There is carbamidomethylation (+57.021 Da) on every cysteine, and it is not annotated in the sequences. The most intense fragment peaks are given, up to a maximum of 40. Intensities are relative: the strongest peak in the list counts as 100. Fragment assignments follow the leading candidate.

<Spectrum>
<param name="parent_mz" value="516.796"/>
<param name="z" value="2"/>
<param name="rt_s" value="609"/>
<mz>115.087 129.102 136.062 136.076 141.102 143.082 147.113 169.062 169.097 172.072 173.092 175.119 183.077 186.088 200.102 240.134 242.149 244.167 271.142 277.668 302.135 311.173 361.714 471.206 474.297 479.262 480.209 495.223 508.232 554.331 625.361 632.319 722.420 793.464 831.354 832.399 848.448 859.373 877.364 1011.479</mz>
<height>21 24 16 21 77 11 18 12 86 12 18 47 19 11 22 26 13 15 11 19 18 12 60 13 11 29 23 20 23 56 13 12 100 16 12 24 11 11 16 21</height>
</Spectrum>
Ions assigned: y1 147.113 | y2 244.167 | y6 554.331 | y6 2+ 277.668 | y7 625.361 | y8 722.420 | y8 2+ 361.714 | y9 793.464 | b2 143.082 | b3 240.134 | b4 311.173 | b6 479.262 | y1-H2O 129.102 | a2 115.087
Sequence: AAPAPAPAAAPK
Chance of being right: 0.99
Other possibilities: -
Modified residues: none
Chemical formula: C47H77N13O13
Matched intensity: 42%
Bonds covered: 7 of 11
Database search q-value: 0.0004
Neutral mass: 1031.577 Da

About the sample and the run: Digestion was done with trypsin. Instrument: Orbitrap Exploris 240; fragmentation: HCD.